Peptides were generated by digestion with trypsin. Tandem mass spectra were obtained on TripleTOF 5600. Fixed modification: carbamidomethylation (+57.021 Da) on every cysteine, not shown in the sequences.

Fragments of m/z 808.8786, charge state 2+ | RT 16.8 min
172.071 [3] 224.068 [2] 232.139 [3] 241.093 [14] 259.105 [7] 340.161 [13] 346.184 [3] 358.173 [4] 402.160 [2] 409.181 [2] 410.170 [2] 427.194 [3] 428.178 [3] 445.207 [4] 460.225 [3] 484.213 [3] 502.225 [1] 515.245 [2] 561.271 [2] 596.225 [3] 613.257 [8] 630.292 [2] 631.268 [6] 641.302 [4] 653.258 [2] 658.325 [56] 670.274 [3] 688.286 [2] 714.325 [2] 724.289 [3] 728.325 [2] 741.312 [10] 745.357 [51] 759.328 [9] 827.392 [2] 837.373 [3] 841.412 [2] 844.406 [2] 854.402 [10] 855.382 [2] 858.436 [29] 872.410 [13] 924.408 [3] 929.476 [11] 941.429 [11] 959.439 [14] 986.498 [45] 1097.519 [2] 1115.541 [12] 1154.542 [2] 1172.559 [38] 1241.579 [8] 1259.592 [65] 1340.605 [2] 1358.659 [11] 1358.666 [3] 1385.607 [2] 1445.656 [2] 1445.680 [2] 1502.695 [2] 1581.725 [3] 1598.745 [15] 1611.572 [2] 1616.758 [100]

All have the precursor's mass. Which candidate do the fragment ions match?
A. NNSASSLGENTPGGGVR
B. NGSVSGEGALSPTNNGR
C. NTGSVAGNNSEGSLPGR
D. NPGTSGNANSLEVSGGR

B, which is NGSVSGEGALSPTNNGR. b and y ions matched in the spectrum: 2 for A, 27 for B, 3 for C and 4 for D.

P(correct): 0.99
Peak identities: [(1616.758, "parent"), (1259.592, "y13"), (658.325, "y6"), (745.357, "y7"), (986.498, "y10"), (1172.559, "y12"), (858.436, "y8"), (241.093, "b3-H2O"), (959.439, "b11"), (340.161, "b4-H2O"), (872.410, "b10"), (1115.541, "y11"), (929.476, "y9"), (941.429, "b11-H2O"), (854.402, "b10-H2O"), (741.312, "b9-H2O"), (759.328, "b9"), (613.257, "b7-H2O"), (1241.579, "y13-H2O"), (259.105, "b3"), (631.268, "b7"), (445.207, "b5"), (358.173, "b4"), (641.302, "y6-NH3"), (460.225, "y4"), (346.184, "y3"), (172.071, "b2"), (427.194, "b5-H2O"), (670.274, "b8-H2O"), (484.213, "b6-H2O"), (232.139, "y2"), (1358.666, "y14"), (428.178, "b5-NH3"), (728.325, "y7-NH3"), (855.382, "b10-NH3"), (688.286, "b8"), (1154.542, "y12-H2O"), (844.406, "a10"), (1385.607, "b15"), (1097.519, "y11-H2O"), (841.412, "y8-NH3"), (1445.680, "y15"), (1502.695, "y16"), (561.271, "y5"), (630.292, "y13^2"), (502.225, "b6")]